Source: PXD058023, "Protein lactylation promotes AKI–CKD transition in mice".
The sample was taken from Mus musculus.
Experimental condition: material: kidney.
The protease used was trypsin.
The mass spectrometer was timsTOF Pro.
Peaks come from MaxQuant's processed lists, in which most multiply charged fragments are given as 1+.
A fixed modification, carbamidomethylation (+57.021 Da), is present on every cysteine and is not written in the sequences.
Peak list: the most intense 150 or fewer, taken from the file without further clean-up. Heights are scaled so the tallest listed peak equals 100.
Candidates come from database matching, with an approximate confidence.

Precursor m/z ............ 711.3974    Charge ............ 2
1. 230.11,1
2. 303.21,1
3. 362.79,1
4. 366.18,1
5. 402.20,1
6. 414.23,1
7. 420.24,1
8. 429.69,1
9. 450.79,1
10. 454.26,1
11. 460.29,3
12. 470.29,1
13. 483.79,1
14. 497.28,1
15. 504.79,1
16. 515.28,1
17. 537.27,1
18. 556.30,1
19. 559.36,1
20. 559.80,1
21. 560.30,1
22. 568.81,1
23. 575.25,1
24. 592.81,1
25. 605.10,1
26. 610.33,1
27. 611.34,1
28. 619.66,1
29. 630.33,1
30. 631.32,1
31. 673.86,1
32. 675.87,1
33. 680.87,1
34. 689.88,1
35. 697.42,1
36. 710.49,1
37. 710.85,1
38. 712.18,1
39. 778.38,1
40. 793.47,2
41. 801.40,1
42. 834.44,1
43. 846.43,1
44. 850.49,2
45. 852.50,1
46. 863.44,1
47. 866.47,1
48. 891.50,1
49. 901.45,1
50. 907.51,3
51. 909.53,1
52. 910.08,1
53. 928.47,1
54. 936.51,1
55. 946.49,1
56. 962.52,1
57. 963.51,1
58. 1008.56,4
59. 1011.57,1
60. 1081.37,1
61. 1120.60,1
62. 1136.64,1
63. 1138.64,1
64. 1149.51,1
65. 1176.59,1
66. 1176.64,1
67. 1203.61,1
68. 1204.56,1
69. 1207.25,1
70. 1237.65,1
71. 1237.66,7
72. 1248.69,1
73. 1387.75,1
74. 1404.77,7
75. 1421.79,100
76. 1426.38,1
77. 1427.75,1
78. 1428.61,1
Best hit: ALTQTGGPHVK[hydroxyisobutyryl]AR (probable)
Elemental formula: C61H104N20O19 | Backbone bonds with an ion: 10 of 12 | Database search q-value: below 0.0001 | Protein: Filamin-A (Flna, Q8BTM8) | Taxon: Mus musculus
Fragment matches: 414.23 -> b4; 454.26 -> y8++; 460.29 -> y3; 504.79 -> y9++; 515.28 -> b5; 559.36 -> y4; 559.80 -> y10-H2O++; 560.30 -> y10-NH3++; 568.81 -> y10++; 610.33 -> y11-H2O++; 675.87 -> y12++; 793.47 -> y6; 850.49 -> y7; 863.44 -> b9; 907.51 -> y8; 962.52 -> b10; 1008.56 -> y9; 1176.64 -> b11; 1237.66 -> y11; 1421.79 -> prec